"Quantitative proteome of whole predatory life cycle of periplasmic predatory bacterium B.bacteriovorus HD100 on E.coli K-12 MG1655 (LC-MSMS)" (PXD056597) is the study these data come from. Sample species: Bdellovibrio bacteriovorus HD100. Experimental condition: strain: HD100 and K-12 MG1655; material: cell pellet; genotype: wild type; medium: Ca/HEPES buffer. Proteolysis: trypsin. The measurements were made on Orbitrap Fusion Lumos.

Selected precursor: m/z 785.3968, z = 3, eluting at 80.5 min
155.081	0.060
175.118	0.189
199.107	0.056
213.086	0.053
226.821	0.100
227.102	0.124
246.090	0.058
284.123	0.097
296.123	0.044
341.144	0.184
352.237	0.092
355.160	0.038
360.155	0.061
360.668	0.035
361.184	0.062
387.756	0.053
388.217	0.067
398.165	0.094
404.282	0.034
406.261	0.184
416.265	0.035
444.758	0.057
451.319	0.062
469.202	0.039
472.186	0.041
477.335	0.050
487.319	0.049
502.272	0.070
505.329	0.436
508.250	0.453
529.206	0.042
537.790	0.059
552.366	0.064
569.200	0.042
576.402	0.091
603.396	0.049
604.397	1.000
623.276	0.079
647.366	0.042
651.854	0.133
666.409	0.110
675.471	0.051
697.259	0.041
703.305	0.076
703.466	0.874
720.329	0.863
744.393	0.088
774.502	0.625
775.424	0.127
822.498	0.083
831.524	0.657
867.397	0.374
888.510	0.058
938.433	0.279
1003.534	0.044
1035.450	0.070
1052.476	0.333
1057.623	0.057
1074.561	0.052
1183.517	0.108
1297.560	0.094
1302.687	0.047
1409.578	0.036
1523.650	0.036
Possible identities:
1. (tmtpro)-TVVVAGPENMNAFPDFADR	99%
Formula: C98[13C]7H161N25[15N]2O32S; Monoisotopic mass: 2353.1697 Da; Precursor error: -0.5 ppm; Bond coverage: 16 of 18; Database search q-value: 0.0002; From protein: NADH dehydrogenase I chain G (nuoG, Q6MIR8); Location: 372-390; Taxon: Bdellovibrio bacteriovorus
Matched peaks: 604.397 [b3]; 703.466 [b4]; 720.329 [y6]; 831.524 [b6]; 774.502 [b5]; 508.250 [y4]; 505.329 [b2]; 867.397 [y7]; 1052.476 [y9]; 938.433 [y8]; 175.118 [y1]; 406.261 [b1]; 341.144 [internal PEN]; 227.102 [internal PE]; 1183.517 [y10]; 284.123 [internal GPE]; 1297.560 [y11]; 398.165 [internal GPEN]; 576.402 [a3]; 623.276 [y5]; 703.305 [y6-17]; 1035.450 [y9-17]; 361.184 [y3]; 360.155 [internal FPD]; 155.081 [internal GP]; 246.090 [internal NM]; 1057.623 [b8]; 199.107 [internal PE-28]; 213.086 [internal PD]; 675.471 [a4]; 477.335 [a2]; 487.319 [b2-18]; 472.186 [internal PENM]; 355.160 [internal AGPE]; 1409.578 [y12-17]; 1523.650 [y13]; 360.668 [y6^2]
Likely co-fragmented peptide: (tmtpro)-VNEQIDALDVMGVNTK(tmtpro) (3+, m/z 785.43): 451.319 [y1]; 552.366 [y2]; 647.366 [b3]; 666.409 [y3]; 775.424 [b4]; 822.498 [y5]; 888.510 [b5]; 1003.534 [b6]; 1302.687 [b9]